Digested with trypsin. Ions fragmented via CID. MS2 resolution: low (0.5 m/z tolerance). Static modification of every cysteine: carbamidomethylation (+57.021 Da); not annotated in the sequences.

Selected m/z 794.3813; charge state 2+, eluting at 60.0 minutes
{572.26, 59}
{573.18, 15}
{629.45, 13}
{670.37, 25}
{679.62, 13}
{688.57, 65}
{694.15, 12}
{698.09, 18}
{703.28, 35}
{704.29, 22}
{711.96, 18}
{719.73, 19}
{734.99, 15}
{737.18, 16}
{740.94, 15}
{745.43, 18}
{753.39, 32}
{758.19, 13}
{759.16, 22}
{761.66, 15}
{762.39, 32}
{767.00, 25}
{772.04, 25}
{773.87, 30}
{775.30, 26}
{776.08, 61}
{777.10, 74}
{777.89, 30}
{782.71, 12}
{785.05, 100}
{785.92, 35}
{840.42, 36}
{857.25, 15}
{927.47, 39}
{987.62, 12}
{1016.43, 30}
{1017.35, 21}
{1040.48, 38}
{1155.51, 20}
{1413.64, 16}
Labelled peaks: y5 572.26; y5 iso1 573.18; y12(2+) 670.37; y6 703.28; y13-H2O(2+) 711.96; p-H2O(2+) 785.05; y7 840.42; y8 927.47; b9 1016.43; b9 iso1 1017.35; y9 1040.48; y10 1155.51; b13 1413.64
Proposed peptide: FTLADLSHMPNADR - 99%
Mods: none | Elemental formula: C68H106N20O22S | Theoretical neutral mass: 1586.7511 Da | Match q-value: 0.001 | Neutral mass: 1586.748 Da | Order not fixed by the main ion series: F1-T2, L3-A4, P10-D13